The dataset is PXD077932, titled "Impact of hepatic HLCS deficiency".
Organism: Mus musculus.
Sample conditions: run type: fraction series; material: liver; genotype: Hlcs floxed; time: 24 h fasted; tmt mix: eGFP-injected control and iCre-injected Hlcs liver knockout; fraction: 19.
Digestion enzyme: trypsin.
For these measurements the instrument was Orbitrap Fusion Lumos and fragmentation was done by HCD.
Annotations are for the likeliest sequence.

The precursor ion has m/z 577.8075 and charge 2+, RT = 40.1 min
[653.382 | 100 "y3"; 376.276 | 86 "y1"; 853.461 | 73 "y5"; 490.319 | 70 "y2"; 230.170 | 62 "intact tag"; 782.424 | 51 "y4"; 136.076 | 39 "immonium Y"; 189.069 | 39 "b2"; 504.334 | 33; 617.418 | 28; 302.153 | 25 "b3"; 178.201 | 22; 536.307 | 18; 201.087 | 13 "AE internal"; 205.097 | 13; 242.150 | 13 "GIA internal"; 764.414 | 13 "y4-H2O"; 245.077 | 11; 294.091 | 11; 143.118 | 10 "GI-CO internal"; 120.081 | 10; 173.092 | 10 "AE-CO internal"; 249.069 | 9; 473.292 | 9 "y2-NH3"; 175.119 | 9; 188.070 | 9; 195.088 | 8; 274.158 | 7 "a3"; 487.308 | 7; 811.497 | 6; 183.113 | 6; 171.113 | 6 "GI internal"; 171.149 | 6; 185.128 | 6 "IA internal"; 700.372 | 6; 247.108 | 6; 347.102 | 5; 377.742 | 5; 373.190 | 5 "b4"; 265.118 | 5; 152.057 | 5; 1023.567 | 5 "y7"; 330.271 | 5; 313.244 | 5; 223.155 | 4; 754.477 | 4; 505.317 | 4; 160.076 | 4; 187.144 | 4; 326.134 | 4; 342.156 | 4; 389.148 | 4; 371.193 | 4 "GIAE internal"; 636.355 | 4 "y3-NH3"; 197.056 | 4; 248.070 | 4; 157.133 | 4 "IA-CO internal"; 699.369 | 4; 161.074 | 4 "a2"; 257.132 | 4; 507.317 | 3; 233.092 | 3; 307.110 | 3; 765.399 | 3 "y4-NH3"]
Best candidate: MGIAEYNK[+229.1629]
Chance of being right: 0.99
Modifications: a TMT 6/10/11-plex tag on K8
Chemical formula: C48[13C]4H84N11[15N]O15S
Bond coverage: 7 of 7
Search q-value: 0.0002
Organism: Mus musculus